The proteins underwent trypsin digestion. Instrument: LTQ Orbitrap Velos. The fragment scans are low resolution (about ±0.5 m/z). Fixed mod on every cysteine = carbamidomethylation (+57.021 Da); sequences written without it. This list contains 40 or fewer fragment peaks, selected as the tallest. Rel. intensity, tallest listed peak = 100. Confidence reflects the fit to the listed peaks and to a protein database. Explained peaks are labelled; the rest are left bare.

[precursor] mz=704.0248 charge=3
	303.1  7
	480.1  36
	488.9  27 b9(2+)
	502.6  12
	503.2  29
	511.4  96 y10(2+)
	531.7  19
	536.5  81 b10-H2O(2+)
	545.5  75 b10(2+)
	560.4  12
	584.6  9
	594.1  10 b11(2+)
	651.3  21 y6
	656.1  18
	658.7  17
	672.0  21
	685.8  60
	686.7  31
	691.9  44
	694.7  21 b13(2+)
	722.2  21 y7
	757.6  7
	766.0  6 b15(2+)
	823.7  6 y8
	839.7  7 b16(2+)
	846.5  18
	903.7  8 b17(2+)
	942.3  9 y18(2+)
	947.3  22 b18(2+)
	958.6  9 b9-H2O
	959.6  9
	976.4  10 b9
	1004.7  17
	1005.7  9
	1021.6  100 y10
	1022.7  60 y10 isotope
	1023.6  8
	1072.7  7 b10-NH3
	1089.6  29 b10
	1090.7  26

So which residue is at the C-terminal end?
K, lysine.

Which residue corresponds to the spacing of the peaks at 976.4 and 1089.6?
It works out to 113.2, which fits leucine or isoleucine (L/I) (residue mass 113.1).

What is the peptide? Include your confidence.
#1 NIHALDPQSIPTTAAM[Oxidation]QSAK (near certain, 99%)